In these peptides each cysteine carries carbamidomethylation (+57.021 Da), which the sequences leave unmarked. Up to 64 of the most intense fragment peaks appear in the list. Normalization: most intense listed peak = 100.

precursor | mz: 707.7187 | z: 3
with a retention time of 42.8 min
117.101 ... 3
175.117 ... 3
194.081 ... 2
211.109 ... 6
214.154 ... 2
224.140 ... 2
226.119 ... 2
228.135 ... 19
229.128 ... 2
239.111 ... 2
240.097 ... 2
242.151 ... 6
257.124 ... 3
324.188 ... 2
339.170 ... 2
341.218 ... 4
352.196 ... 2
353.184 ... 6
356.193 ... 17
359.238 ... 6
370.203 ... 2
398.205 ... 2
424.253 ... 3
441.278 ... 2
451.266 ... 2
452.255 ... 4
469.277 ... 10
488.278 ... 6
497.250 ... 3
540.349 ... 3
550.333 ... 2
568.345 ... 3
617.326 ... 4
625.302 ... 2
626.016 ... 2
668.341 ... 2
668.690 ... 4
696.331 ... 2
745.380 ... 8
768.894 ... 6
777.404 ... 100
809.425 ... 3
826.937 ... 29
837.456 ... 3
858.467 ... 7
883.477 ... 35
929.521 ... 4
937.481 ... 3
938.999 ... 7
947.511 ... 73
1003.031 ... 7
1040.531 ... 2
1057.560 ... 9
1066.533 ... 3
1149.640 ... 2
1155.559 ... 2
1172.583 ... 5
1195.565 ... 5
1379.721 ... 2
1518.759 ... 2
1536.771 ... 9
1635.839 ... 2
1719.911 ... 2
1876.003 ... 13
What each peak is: 175.117 is y1 +R; 359.238 is y3 +LA; 488.278 is y4 +E; 617.326 is y5 +E; 745.380 is y6 +Q; 858.467 is y7 +L; 929.521 is y8 +A; 1057.560 is y9 +Q; 1172.583 is y10 +D; 777.404 is y13++ +PQR; 826.937 is y14++ +V; 883.477 is y15++ +L; 947.511 is y16++ +Q; 228.135 is b2 +VQ; 356.193 is b3 +Q; 469.277 is b4 +L; 568.345 is b5 +V; 1876.003 is b16; 229.128 is y2-NH3; 1040.531 is y9-NH3; 1155.559 is y10-NH3; 1536.771 is y13-NH3; 768.894 is y13-NH3++; 1635.839 is y14-NH3; 938.999 is y16-NH3++; 1003.031 is y17-NH3++; 211.109 is b2-NH3; 339.170 is b3-NH3; 451.266 is b4-H2O; 452.255 is b4-NH3; 550.333 is b5-H2O; 441.278 is a4; 540.349 is a5; 214.154 is internal-QL-CO; 226.119 is internal-PQ; 242.151 is internal-QL; 257.124 is internal-QQ; 341.218 is internal-QLV; 625.302 is internal-PQRDQ
Possible identities:
1) VQQLVPQRDQALQEELAR (confidence 99%)
Mods: none | Calculated mass: 2120.1338 Da | Intensity explained: 87% | Bonds covered: 14 of 17 | Neutral mass: 2120.134 Da | Order taken from the database: V1-Q2, P6-R8

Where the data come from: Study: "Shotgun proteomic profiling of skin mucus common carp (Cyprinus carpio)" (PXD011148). The sample was sourced from Cyprinus carpio. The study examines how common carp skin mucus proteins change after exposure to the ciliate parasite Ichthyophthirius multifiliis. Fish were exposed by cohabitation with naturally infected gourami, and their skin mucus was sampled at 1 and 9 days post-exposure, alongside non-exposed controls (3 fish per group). Recorded for this sample: material: skin mucus; treatment: Ichthyophthirius multifiliis exposure by cohabitation; time: 1 day post-exposure; group: exposed 1 day. Peptides were produced with trypsin as the protease. The data come from TripleTOF 5600.